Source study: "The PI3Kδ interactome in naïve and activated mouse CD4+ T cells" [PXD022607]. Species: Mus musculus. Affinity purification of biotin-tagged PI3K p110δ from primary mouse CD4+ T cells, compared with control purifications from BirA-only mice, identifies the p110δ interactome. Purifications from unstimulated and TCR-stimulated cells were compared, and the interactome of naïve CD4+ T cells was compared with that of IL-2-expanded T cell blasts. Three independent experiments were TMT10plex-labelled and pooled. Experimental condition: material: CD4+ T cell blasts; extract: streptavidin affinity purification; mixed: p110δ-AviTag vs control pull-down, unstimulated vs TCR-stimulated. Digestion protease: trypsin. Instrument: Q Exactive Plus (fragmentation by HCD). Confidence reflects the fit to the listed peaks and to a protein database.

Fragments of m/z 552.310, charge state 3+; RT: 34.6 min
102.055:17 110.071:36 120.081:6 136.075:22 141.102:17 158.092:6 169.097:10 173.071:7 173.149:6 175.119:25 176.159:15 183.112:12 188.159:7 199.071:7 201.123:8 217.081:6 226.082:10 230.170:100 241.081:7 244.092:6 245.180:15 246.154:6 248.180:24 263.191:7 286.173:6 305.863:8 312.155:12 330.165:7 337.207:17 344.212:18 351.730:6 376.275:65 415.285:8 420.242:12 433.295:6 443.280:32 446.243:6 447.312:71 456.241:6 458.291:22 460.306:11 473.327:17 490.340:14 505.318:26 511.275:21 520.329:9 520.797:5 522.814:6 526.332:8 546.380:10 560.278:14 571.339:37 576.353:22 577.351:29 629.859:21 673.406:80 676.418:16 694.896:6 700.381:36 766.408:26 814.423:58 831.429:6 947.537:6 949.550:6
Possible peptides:
1. (+229.16)-NVQENPAPAEK(+229.16) (prob. 99%)
Formula: C66[13C]8H121N17[15N]2O23 | Bond coverage: 9 of 10 | From protein: Zinc phosphodiesterase ELAC protein 2 (Elac2, Q80Y81) | Location: 462-472 | Organism: Mus musculus | Neutral mass: 1653.908 Da
Annotation: 376.275 -> y1, 505.318 -> y2, 576.353 -> y3, 673.406 -> y4, 337.207 -> y4++, 344.212 -> b1, 443.280 -> b2, 571.339 -> b3, 700.381 -> b4, 814.423 -> b5, 415.285 -> a2, 102.055 -> immonium E, 230.170 -> whole tag